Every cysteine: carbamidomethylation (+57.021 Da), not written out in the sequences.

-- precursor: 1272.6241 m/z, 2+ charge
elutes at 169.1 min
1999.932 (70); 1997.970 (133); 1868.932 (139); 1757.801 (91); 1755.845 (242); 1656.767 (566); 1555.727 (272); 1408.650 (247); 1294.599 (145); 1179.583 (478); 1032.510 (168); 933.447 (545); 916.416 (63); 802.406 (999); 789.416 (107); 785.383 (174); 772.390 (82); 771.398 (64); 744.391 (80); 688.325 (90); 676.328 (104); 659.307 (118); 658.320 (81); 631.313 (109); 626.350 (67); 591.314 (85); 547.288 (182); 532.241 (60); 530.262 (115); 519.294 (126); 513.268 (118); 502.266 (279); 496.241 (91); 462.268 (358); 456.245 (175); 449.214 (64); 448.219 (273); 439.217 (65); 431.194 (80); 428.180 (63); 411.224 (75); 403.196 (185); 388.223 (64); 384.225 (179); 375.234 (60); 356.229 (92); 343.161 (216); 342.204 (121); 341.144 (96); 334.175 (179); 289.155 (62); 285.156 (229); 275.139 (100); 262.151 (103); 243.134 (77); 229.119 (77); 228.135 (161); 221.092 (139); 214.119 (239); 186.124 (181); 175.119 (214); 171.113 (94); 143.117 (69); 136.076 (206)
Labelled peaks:
136.076	immonium Y
143.117	int. GL-CO
171.113	int. GL
175.119	y(1)
186.124	int. NV-CO
214.119	int. NV
221.092	b(2)
228.135	int. LN
229.119	int. VE
243.134	int. EL
262.151	y(2)
285.156	int. GLN
334.175	b(3)
341.144	int. PNE
342.204	int. VEL
343.161	int. NVE
375.234	y(3)
384.225	int. GLNV
428.180	int. PNES
431.194	b(4)-NH3
448.219	b(4)
456.245	int. LNVE
462.268	y(4)
519.294	a(5)
530.262	b(5)-NH3
547.288	b(5)
591.314	y(5)
658.320	b(6)-H2O
659.307	b(6)-NH3
676.328	b(6)
688.325	y(6)-NH3
771.398	b(7)-H2O
772.390	b(7)-NH3
785.383	y(7)-NH3
789.416	b(7)
802.406	y(7)
916.416	y(8)-NH3
933.447	y(8)
1032.510	y(9)
1179.583	y(10)
1294.599	y(11)
1408.650	y(12)
1555.727	y(13)
1656.767	y(14)
1755.845	y(15)
1868.932	y(16)
1997.970	y(17)
Best hit: YGLNVELVTFNDFVMPNESLSR - 0.99
PTMs: none; Molecular formula: C114H174N28O36S; Calculated monoisotopic mass: 2543.2366 Da; Matched intensity: 84%; Bond coverage: 19 of 21; Species: Proteus mirabilis; Order not shown by the fragments: Y1-G2, P16-N17

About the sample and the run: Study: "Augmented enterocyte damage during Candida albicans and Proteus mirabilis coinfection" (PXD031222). The study covers Candida albicans and Proteus mirabilis HI4320. Conditions of this sample: strain: HI4320; medium: KBM cell culture medium; treatment: none (unconditioned medium); time: 5 h. Enzymatic digestion was performed using trypsin. Instrument | Q Exactive HF.